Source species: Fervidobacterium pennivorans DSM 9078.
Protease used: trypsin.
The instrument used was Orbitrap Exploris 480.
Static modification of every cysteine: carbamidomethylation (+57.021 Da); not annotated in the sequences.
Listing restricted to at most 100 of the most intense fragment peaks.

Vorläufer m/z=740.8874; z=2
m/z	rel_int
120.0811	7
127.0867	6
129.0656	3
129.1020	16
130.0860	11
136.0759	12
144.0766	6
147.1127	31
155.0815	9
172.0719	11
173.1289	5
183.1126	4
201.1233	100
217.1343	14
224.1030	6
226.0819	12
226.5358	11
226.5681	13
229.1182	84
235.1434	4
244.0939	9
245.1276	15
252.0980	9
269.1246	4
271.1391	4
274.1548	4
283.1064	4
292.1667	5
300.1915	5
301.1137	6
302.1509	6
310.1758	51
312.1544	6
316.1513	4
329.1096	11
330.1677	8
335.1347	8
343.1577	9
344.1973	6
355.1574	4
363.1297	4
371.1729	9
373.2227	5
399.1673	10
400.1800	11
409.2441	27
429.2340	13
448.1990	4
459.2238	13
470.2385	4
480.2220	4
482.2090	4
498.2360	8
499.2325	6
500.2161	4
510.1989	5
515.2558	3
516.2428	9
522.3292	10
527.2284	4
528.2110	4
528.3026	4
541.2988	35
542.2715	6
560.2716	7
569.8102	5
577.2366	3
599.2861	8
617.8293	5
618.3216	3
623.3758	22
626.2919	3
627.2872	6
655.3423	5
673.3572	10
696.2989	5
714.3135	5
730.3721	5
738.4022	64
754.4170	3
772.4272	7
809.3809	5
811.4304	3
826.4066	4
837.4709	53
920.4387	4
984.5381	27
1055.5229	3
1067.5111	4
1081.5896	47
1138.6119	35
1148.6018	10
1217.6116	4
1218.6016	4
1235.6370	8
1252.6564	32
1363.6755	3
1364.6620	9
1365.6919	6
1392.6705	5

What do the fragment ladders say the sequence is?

At charge 2+, a precursor m/z of 740.8874 gives a neutral mass of 1479.760 Da.

y ions in order from the C-terminus, measured from water plus a proton (19.018):
y1 147.1127: +128.0949 = K
y2 310.1758: +163.0631 = Y
y3 409.2441: +99.0683 = V
y4 522.3292: +113.0851 = L/I
y5 623.3758: +101.0466 = T
y6 738.4022: +115.0264 = D
y7 837.4709: +99.0687 = V
y8 984.5381: +147.0672 = F
y9 1081.5896: +97.0515 = P
y10 1138.6119: +57.0223 = G
y11 1252.6564: +114.0445 = N
Beyond the last y ion, up to the whole peptide (MH+): 228.11 = a gap (could be D + L/I, or E + V, or M + P, in either order)

b series from the N-terminal end, starting value H+ (1.007):
b2 229.1182: +228.1109 = a gap (could be D + L/I, or E + V, or M + P, in either order)
b3 343.1577: +114.0395 = N
b4 400.1800: +57.0223 = G

These singly charged ions give only part of the sequence: {228.1109}NGPFVDTLVYK. I and L are not distinguished.

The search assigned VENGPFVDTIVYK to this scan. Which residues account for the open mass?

- VE: calculated 228.111, observed 228.1109
Peptide mass: 1479.761 Da (calculated).

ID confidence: almost certain, 99%
Marked peaks: 120.0811 F immonium, 127.0867 int(GP-CO), 129.1020 y1-H2O, 130.0860 y1-NH3, 136.0759 Y immonium, 144.0766 int(NG-CO), 147.1127 y1, 155.0815 int(GP), 172.0719 int(NG), 201.1233 a2, 217.1343 int(PF-CO), 226.0819 int(EN-H2O), 229.1182 b2, 244.0939 int(EN), 245.1276 int(PF), 269.1246 int(NGP), 292.1667 y2-H2O, 301.1137 int(ENG), 302.1509 int(GPF), 310.1758 y2, 312.1544 int(DTI-H2O), 316.1513 int(VDT), 330.1677 int(DTI), 343.1577 b3, 344.1973 int(PFV), 400.1800 b4, 409.2441 y3, 429.2340 int(VDTI), 459.2238 int(PFVD), 522.3292 y4, 541.2988 y9²⁺, 560.2716 int(PFVDT), 569.8102 y10²⁺, 617.8293 y11-H2O²⁺, 618.3216 y11-NH3²⁺, 623.3758 y5, 626.2919 b6-H2O, 673.3572 int(PFVDTI), 738.4022 y6, 837.4709 y7, 984.5381 y8, 1081.5896 y9, 1138.6119 y10, 1235.6370 y11-NH3, 1252.6564 y11, 1363.6755 y12-H2O, 1364.6620 y12-NH3